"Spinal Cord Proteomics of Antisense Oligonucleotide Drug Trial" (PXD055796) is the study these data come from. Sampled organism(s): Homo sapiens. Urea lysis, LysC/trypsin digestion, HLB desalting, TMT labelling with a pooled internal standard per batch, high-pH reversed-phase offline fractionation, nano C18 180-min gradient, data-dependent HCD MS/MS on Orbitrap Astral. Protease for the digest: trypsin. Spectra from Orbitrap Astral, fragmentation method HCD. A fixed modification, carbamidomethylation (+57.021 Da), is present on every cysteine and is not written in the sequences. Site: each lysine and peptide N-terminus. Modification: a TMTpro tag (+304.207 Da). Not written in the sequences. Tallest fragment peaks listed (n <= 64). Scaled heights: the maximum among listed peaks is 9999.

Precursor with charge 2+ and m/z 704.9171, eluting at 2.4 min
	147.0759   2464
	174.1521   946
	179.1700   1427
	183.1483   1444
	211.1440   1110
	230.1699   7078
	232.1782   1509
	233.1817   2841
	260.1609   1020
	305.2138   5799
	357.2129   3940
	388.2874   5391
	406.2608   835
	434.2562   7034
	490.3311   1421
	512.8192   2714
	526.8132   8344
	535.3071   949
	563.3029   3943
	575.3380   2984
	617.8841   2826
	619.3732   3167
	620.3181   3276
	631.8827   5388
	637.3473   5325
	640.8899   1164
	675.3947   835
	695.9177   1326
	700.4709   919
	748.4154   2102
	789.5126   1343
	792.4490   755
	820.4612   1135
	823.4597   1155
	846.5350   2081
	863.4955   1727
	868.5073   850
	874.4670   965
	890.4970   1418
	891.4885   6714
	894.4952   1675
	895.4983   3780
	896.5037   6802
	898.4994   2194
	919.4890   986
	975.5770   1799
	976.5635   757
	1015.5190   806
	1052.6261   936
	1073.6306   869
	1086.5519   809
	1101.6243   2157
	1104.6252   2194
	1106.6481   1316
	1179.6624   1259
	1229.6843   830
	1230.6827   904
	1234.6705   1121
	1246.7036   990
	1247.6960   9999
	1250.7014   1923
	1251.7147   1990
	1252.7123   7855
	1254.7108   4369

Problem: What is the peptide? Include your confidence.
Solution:
  EEGKPLQ (prob. 98%)

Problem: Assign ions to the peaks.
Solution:
147.0759: y1
260.1609: y2
357.2129: y3
789.5126: y4
846.5350: y5
975.5770: y6
434.2562: b1
563.3029: b2
620.3181: b3
1052.6261: b4
526.8132: b4^2
575.3380: b5^2
631.8827: b6^2
406.2608: a1
535.3071: a2
695.9177: prec-H2O^2
619.3732: int. EGK
700.4709: int. GKPL
305.2138: intact tag

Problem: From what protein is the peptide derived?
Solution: Neurofilament medium polypeptide (NEFM, P07197), residues 763 to 769.

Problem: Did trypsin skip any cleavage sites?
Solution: Count: 0.

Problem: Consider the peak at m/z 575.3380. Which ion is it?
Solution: mz=575.3380; ion=b5^2; description=the first 5 residues (EEGKP), charge 2+

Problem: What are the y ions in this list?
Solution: y1, y2, y3, y4, y5 and y6.